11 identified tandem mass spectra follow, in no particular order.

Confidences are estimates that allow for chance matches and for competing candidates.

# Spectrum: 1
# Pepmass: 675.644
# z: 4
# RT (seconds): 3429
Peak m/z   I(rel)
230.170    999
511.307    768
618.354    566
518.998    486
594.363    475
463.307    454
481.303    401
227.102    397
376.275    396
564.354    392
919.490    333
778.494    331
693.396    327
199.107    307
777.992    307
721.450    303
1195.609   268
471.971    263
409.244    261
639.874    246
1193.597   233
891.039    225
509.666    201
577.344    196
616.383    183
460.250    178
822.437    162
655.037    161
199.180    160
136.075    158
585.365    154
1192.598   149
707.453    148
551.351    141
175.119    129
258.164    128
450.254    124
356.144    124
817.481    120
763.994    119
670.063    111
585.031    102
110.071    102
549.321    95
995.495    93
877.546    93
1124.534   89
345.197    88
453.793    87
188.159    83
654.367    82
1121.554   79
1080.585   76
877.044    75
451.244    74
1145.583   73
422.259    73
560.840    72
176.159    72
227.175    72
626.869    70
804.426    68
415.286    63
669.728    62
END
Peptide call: [TMT6plex]-DK[TMT6plex]DGK[TMT6plex]PLLPEPEETSK[TMT6plex]
Estimated confidence: 0.99
Calculated monoisotopic mass: 2698.5564 Da | Organism: Mus musculus
Fragment assignments: 376.275 = y1 | 463.307 = y2 | 564.354 = y3 | 693.396 = y4 | 822.437 = y5 | 919.490 = y6 | 460.250 = y6²⁺ | 1145.583 = y8 | 345.197 = b1 | 817.481 = b3 | 409.244 = b3²⁺ | 616.383 = b5²⁺ | 721.450 = b7²⁺ | 481.303 = b7³⁺ | 777.992 = b8²⁺ | 518.998 = b8³⁺ | 551.351 = b9³⁺ | 891.039 = b10²⁺ | 594.363 = b10³⁺ | 669.728 = b12³⁺ | 804.426 = y5-H2O | 451.244 = y6-H2O²⁺ | 199.107 = int. PE-CO | 199.180 = int. LL-CO | 227.102 = int. PE | 227.175 = int. LL | 356.144 = int. EPE | 415.286 = int. GK[TMT6plex] | 230.170 = whole tag | 670.063 = b12³⁺+i | 778.494 = b8²⁺+i

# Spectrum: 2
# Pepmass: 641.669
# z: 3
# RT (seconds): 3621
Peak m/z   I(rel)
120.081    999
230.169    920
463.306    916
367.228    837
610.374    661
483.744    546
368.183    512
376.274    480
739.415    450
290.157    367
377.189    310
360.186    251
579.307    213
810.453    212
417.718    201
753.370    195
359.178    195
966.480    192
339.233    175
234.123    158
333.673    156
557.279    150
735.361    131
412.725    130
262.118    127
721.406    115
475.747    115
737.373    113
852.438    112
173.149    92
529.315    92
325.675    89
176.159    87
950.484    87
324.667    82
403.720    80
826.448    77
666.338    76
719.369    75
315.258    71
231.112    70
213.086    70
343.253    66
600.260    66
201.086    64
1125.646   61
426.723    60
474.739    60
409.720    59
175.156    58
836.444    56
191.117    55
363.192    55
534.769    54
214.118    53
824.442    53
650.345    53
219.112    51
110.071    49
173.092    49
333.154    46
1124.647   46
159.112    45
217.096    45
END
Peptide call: [TMT6plex]-HPDSSVNFAEFSK[TMT6plex]
Estimated confidence: 0.99
Calculated monoisotopic mass: 1921.9940 Da | Organism: Mus musculus
Fragment assignments: 376.274 = y1 | 463.306 = y2 | 610.374 = y3 | 739.415 = y4 | 810.453 = y5 | 367.228 = b1 | 579.307 = b3 | 290.157 = b3²⁺ | 666.338 = b4 | 333.673 = b4²⁺ | 753.370 = b5 | 377.189 = b5²⁺ | 852.438 = b6 | 426.723 = b6²⁺ | 966.480 = b7 | 483.744 = b7²⁺ | 557.279 = b8²⁺ | 721.406 = y4-H2O | 324.667 = b4-H2O²⁺ | 735.361 = b5-H2O | 368.183 = b5-H2O²⁺ | 417.718 = b6-H2O²⁺ | 474.739 = b7-H2O²⁺ | 339.233 = a1 | 824.442 = a6 | 173.092 = int. AE-CO | 191.117 = int. FA-CO | 201.086 = int. AE | 213.086 = int. PD | 214.118 = int. VN | 219.112 = int. FA | 234.123 = int. NF-CO | 262.118 = int. NF | 333.154 = int. NFA | 600.260 = int. PDSSVN | 110.071 = immonium H | 120.081 = immonium F | 230.169 = whole tag

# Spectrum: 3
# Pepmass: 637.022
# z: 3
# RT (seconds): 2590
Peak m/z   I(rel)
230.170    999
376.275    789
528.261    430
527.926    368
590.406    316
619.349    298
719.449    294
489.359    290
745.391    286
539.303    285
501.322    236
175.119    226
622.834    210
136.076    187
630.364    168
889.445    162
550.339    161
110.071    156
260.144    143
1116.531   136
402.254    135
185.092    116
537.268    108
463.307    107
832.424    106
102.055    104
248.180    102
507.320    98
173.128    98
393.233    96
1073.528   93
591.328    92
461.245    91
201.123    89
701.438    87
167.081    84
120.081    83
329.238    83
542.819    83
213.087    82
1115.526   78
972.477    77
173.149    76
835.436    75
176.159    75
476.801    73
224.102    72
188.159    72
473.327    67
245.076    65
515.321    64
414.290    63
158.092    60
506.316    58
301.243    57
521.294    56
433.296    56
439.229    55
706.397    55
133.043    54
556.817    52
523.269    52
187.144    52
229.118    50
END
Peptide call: [TMT6plex]-TAVEDSGTTVETIK[TMT6plex]
Estimated confidence: 0.99
Calculated monoisotopic mass: 1908.0457 Da | Organism: Mus musculus
Fragment assignments: 376.275 = y1 | 489.359 = y2 | 590.406 = y3 | 719.449 = y4 | 402.254 = b2 | 501.322 = b3 | 630.364 = b4 | 745.391 = b5 | 832.424 = b6 | 889.445 = b7 | 701.438 = y4-H2O | 972.477 = b8-H2O | 1073.528 = b9-H2O | 473.327 = a3 | 102.055 = immonium E | 230.170 = whole tag

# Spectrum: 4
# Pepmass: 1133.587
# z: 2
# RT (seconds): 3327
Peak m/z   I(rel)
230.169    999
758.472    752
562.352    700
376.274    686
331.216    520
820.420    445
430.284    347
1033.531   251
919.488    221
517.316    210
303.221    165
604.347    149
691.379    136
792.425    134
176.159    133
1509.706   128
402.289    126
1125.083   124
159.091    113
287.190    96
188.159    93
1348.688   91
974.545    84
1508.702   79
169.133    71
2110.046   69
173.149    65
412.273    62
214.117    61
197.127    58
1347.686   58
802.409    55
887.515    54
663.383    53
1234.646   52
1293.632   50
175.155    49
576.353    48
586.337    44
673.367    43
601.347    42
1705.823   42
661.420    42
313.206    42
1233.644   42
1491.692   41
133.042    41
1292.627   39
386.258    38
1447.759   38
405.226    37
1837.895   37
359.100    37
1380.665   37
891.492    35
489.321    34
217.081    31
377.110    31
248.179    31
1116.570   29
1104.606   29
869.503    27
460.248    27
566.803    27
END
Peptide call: [TMT6plex]-TVSSSEVNVC[Carbamidomethyl]SEPVWK[TMT6plex]
Estimated confidence: 0.99
Calculated monoisotopic mass: 2265.1717 Da
Fragment assignments: 376.274 = y1 | 562.352 = y2 | 661.420 = y3 | 758.472 = y4 | 887.515 = y5 | 974.545 = y6 | 1233.644 = y8 | 1347.686 = y9 | 331.216 = b1 | 430.284 = b2 | 517.316 = b3 | 604.347 = b4 | 691.379 = b5 | 820.420 = b6 | 919.488 = b7 | 1033.531 = b8 | 1292.627 = b10 | 1508.702 = b12 | 869.503 = y5-H2O | 1116.570 = y7-H2O | 412.273 = b2-H2O | 586.337 = b4-H2O | 673.367 = b5-H2O | 802.409 = b6-H2O | 303.221 = a1 | 402.289 = a2 | 489.321 = a3 | 576.353 = a4 | 663.383 = a5 | 792.425 = a6 | 891.492 = a7 | 1125.083 = prec-NH3²⁺ | 169.133 = int. PV-CO | 197.127 = int. PV | 214.117 = int. VN | 217.081 = int. SE | 359.100 = int. C[Carbamidomethyl]SE-H2O | 377.110 = int. C[Carbamidomethyl]SE | 133.042 = immonium C(cam) | 159.091 = immonium W | 230.169 = whole tag | 1234.646 = y8+i | 1293.632 = b10+i | 1348.688 = y9+i | 1509.706 = b12+i

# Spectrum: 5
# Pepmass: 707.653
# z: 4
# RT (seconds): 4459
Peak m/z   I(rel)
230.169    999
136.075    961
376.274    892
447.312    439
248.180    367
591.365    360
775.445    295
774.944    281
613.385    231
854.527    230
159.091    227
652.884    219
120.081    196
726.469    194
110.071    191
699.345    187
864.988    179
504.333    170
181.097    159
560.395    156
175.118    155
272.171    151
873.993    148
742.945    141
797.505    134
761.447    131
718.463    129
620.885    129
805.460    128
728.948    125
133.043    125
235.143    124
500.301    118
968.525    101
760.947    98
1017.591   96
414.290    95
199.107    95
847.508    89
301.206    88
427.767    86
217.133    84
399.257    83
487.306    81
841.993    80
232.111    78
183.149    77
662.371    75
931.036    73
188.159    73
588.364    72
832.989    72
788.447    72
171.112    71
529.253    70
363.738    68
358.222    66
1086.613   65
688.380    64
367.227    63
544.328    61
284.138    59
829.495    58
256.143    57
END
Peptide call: [TMT6plex]-ALM[Oxidation]TVGK[TMT6plex]EPFPTIYVDSQK[TMT6plex]
Estimated confidence: 0.99
Calculated monoisotopic mass: 2826.5810 Da | Organism: Mus musculus
Fragment assignments: 376.274 = y1 | 504.333 = y2 | 591.365 = y3 | 805.460 = y5 | 968.525 = y6 | 301.206 = b1 | 414.290 = b2 | 662.371 = b4 | 761.447 = b5 | 588.364 = b7²⁺ | 652.884 = b8²⁺ | 774.944 = b10²⁺ | 873.993 = b12²⁺ | 487.306 = y2-NH3 | 688.380 = y4-H2O | 864.988 = b12-H2O²⁺ | 544.328 = int. GK[TMT6plex]E | 120.081 = immonium F | 136.075 = immonium Y | 230.169 = whole tag | 775.445 = b10²⁺+i

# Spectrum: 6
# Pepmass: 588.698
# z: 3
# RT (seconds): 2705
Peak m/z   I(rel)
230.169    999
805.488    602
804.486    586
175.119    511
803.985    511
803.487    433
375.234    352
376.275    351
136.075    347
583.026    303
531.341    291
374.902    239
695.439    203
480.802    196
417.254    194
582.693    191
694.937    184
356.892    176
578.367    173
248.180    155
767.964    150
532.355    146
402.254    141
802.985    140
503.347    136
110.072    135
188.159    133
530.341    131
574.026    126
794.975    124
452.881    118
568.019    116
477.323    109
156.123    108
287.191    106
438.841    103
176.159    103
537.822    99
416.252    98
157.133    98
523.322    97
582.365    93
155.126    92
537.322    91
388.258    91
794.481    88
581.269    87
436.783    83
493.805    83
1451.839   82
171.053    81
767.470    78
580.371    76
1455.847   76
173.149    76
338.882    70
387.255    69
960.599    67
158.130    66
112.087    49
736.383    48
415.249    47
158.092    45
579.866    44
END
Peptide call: [TMT6plex]-GVK[TMT6plex]ENSITTK[TMT6plex]
Estimated confidence: 0.90
Calculated monoisotopic mass: 1763.0761 Da | Organism: Mus musculus
Fragment assignments: 376.275 = y1 | 477.323 = y2 | 578.367 = y3 | 287.191 = b1 | 436.783 = b4²⁺ | 493.805 = b5²⁺ | 537.322 = b6²⁺ | 582.693 = prec-H2O³⁺ | 583.026 = prec-NH3³⁺ | 230.169 = whole tag | 537.822 = b6²⁺+i

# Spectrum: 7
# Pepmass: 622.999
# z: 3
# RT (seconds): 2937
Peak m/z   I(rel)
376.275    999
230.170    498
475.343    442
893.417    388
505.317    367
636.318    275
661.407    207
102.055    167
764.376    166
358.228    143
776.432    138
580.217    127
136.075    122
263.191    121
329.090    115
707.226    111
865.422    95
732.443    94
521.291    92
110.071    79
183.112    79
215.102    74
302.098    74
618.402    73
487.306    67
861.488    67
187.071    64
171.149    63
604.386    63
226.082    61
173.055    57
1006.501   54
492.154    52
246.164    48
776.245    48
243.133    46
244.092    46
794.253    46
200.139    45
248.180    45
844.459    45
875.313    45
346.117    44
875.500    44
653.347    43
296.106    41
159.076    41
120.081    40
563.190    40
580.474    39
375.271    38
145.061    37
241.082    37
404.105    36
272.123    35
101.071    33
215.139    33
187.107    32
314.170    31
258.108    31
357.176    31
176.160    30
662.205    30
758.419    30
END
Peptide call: [TMT6plex]-QYDQEIENLEK[TMT6plex]
Estimated confidence: 0.99
Calculated monoisotopic mass: 1865.9777 Da | Organism: Mus musculus
Fragment assignments: 376.275 = y1 | 505.317 = y2 | 618.402 = y3 | 732.443 = y4 | 861.488 = y5 | 358.228 = b1 | 521.291 = b2 | 636.318 = b3 | 764.376 = b4 | 893.417 = b5 | 1006.501 = b6 | 487.306 = y2-H2O | 844.459 = y5-NH3 | 865.422 = a5 | 215.139 = int. EI-CO | 243.133 = int. EI | 244.092 = int. DQ | 258.108 = int. QE | 357.176 = int. IEN | 101.071 = immonium Q | 102.055 = immonium E | 136.075 = immonium Y | 230.170 = whole tag

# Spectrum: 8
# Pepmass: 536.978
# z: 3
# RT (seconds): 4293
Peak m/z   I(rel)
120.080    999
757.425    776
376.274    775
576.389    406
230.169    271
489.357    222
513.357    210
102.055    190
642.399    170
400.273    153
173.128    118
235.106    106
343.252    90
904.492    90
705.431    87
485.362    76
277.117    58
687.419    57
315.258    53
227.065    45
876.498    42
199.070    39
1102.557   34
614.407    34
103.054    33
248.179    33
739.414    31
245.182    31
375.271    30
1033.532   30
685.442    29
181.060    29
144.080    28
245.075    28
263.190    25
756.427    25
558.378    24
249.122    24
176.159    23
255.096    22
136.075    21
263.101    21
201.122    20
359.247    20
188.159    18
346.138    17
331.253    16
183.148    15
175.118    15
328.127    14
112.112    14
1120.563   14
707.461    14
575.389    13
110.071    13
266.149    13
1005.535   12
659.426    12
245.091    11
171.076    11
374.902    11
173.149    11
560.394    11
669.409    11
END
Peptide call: [TMT6plex]-LGLEDFESLK[TMT6plex]
Estimated confidence: 0.99
Calculated monoisotopic mass: 1607.9176 Da | Organism: Mus musculus
Fragment assignments: 376.274 = y1 | 489.357 = y2 | 245.182 = y2²⁺ | 576.389 = y3 | 705.431 = y4 | 343.252 = b1 | 400.273 = b2 | 513.357 = b3 | 642.399 = b4 | 757.425 = b5 | 904.492 = b6 | 1033.532 = b7 | 1120.563 = b8 | 359.247 = y1-NH3 | 558.378 = y3-H2O | 687.419 = y4-H2O | 739.414 = b5-H2O | 1102.557 = b8-H2O | 315.258 = a1 | 485.362 = a3 | 614.407 = a4 | 876.498 = a6 | 1005.535 = a7 | 173.128 = int. SL-CO | 201.122 = int. SL | 227.065 = int. ED-H2O | 235.106 = int. DF-CO | 245.075 = int. ED | 249.122 = int. FE-CO | 263.101 = int. DF | 277.117 = int. FE | 102.055 = immonium E | 120.080 = immonium F | 230.169 = whole tag

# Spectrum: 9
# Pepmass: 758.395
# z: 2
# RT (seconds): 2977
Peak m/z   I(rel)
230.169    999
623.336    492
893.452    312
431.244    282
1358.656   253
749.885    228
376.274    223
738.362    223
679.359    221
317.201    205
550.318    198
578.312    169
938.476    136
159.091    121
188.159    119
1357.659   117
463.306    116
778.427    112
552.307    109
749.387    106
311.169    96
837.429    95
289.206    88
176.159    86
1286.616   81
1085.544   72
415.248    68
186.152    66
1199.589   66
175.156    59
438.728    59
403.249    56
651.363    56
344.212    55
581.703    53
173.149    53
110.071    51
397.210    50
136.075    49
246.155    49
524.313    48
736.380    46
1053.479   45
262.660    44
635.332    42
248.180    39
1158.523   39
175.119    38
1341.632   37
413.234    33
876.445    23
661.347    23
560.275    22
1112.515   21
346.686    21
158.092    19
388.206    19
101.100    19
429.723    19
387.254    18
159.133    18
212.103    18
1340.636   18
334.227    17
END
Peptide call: [TMT6plex]-SNFTVDC[Carbamidomethyl]SK[TMT6plex]
Estimated confidence: 0.95
Calculated monoisotopic mass: 1514.7805 Da | Organism: Mus musculus
Fragment assignments: 376.274 = y1 | 463.306 = y2 | 623.336 = y3 | 738.362 = y4 | 837.429 = y5 | 938.476 = y6 | 1085.544 = y7 | 1199.589 = y8 | 317.201 = b1 | 431.244 = b2 | 578.312 = b3 | 679.359 = b4 | 778.427 = b5 | 893.452 = b6 | 1053.479 = b7 | 413.234 = b2-H2O | 661.347 = b4-H2O | 289.206 = a1 | 403.249 = a2 | 550.318 = a3 | 651.363 = a4 | 749.387 = prec-H2O²⁺ | 749.885 = prec-NH3²⁺ | 230.169 = whole tag

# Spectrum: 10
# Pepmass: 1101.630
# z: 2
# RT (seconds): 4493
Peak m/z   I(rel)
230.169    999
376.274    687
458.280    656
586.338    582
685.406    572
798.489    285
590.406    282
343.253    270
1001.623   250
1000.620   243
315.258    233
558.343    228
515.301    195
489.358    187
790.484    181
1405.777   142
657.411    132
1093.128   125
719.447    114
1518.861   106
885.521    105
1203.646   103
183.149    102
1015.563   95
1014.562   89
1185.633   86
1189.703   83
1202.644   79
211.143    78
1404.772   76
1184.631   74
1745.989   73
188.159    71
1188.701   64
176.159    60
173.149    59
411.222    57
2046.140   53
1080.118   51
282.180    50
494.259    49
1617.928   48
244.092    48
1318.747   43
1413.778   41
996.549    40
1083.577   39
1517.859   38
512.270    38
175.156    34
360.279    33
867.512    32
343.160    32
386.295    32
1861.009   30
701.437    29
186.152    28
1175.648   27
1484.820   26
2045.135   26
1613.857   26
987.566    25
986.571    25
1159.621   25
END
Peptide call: [TMT6plex]-IDGAVISESTPIAETIK[TMT6plex]
Estimated confidence: 0.99
Calculated monoisotopic mass: 2201.2561 Da | Organism: Mus musculus
Fragment assignments: 376.274 = y1 | 489.358 = y2 | 590.406 = y3 | 719.447 = y4 | 790.484 = y5 | 1000.620 = y7 | 1188.701 = y9 | 1404.772 = y11 | 1517.859 = y12 | 343.253 = b1 | 458.280 = b2 | 515.301 = b3 | 586.338 = b4 | 685.406 = b5 | 798.489 = b6 | 885.521 = b7 | 1014.562 = b8 | 1202.644 = b10 | 701.437 = y4-H2O | 867.512 = b7-H2O | 996.549 = b8-H2O | 1083.577 = b9-H2O | 1184.631 = b10-H2O | 315.258 = a1 | 558.343 = a4 | 657.411 = a5 | 986.571 = a8 | 1093.128 = prec-NH3²⁺ | 183.149 = int. PI-CO | 211.143 = int. PI | 244.092 = int. DGA | 282.180 = int. PIA | 343.160 = int. DGAV | 411.222 = int. PIAE | 512.270 = int. PIAET | 230.169 = whole tag | 987.566 = a8+i | 1001.623 = y7+i | 1015.563 = b8+i | 1185.633 = b10-H2O+i | 1189.703 = y9+i | 1203.646 = b10+i

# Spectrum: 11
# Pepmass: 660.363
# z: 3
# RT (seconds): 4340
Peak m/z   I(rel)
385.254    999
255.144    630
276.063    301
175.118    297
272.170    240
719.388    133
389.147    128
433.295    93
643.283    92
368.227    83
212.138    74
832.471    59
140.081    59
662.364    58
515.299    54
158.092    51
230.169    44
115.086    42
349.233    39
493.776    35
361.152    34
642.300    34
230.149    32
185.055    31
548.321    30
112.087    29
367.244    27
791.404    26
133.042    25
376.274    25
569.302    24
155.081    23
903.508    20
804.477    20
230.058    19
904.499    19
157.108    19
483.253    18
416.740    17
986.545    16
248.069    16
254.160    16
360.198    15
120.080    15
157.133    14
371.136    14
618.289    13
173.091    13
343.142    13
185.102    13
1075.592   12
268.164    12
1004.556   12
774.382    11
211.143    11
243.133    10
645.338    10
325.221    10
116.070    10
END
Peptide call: [TMT6plex]-IGDFGLATALENDGK[TMT6plex]
Estimated confidence: 0.90
Calculated monoisotopic mass: 1978.0777 Da | Organism: Mus musculus
Fragment assignments: 376.274 = y1 | 433.295 = y2 | 548.321 = y3 | 791.404 = y5 | 515.299 = b3 | 662.364 = b4 | 719.388 = b5 | 832.471 = b6 | 903.508 = b7 | 1004.556 = b8 | 1075.592 = b9 | 645.338 = y4-NH3 | 774.382 = y5-NH3 | 986.545 = b8-H2O | 804.477 = a6 | 120.080 = immonium F | 230.169 = whole tag

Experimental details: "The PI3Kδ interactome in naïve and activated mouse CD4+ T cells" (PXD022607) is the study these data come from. The material is from Mus musculus. Sample details: material: CD4+ T cell blasts; extract: streptavidin affinity purification; mixed: p110δ-AviTag vs control pull-down, unstimulated vs TCR-stimulated. The digest was prepared with trypsin. Mass spectrometer: Q Exactive Plus. Fragmentation method: HCD.